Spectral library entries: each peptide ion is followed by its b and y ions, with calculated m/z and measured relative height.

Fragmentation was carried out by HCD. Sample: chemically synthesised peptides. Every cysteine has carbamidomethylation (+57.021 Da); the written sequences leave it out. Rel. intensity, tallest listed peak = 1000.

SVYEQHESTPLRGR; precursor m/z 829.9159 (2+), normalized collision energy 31
(590.8127 1000) <y10++>
(786.4581 570) <y7>
(736.8657 520) <y12++>
(175.1190 510) <y1>
(873.3737 440) <b7>
(232.1404 320) <y2>
(526.7834 270) <y9++>
(598.3784 260) <y5>
(744.3311 220) <b6>
(655.3340 210) <y11++>
(960.4058 150) <b8>
(187.1077 130) <b2>
(350.1711 130) <b3>
(1052.5596 120) <y9>
(1484.7129 120) <b13>
(915.5007 110) <y8>

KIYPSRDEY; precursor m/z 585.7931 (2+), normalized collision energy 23
(929.4000 1000) <y7>
(766.3366 660) <y6>
(1042.4840 480) <y8>
(405.2496 200) <b3>
(242.1863 160) <b2>
(495.2562 100) <b8++>
(465.2036 80) <y7++>
(430.7349 50) <b7++>
(383.6719 20) <y6++>
(669.2839 20) <y5>
(182.0812 10) <y1>

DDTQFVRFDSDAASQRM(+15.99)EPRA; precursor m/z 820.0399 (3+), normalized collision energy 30
(343.2088 1000) <y3>
(566.7800 545) <y10++>
(1058.4554 364) <b18++>
(667.8095 182) <y12++>
(1326.5597 182) <b11>
(1124.5007 91) <b9>

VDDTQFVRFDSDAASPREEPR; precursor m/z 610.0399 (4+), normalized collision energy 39
(272.1717 1000) <y2>
(506.7621 360) <y9++>
(175.1190 230) <y1>
(780.0280 130) <y20+++>
(607.7916 120) <y11++>
(215.1026 100) <b2>
(703.3434 100) <y18+++>
(741.6857 80) <y19+++>
(738.8393 50) <y13++>
(392.2090 40) <y6++>
(626.9746 40) <y16+++>
(665.3051 40) <y12++>
(330.1296 30) <b3>
(401.2143 30) <y3>
(530.2569 30) <y4>
(669.6608 30) <y17+++>
(435.7250 20) <y7++>
(577.9518 20) <y15+++>
(471.2436 10) <y8++>
(544.9290 10) <y14+++>
(564.2756 10) <y10++>

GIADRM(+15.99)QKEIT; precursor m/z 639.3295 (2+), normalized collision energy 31
(523.2584 1000) <b9++>
(579.8004 688) <b10++>
(171.1128 131) <b2>
(916.4669 131) <b8>
(788.3719 115) <b7>
(458.7371 98) <b8++>
(233.1496 82) <y2>
(1045.5095 82) <b9>
(120.0655 66) <y1>
(554.2768 66) <y9++>
(242.1499 49) <b3>
(461.2448 49) <y7++>
(490.2871 33) <y4>
(513.2780 33) <b5>
(1107.5463 33) <y9>
(362.1922 16) <y3>
(660.3134 16) <b6>

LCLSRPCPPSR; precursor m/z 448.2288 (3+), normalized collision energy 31
(615.2975 1000) <y10++>
(535.2822 970) <y9++>
(478.7402 260) <y8++>
(175.1190 230) <y1>
(713.3399 180) <y6>
(616.2872 110) <y5>
(274.1220 100) <b2>
(357.1736 60) <y6++>
(456.2565 60) <y4>
(228.6319 20) <y4++>
(262.1510 20) <y2>
(584.7837 20) <b10++>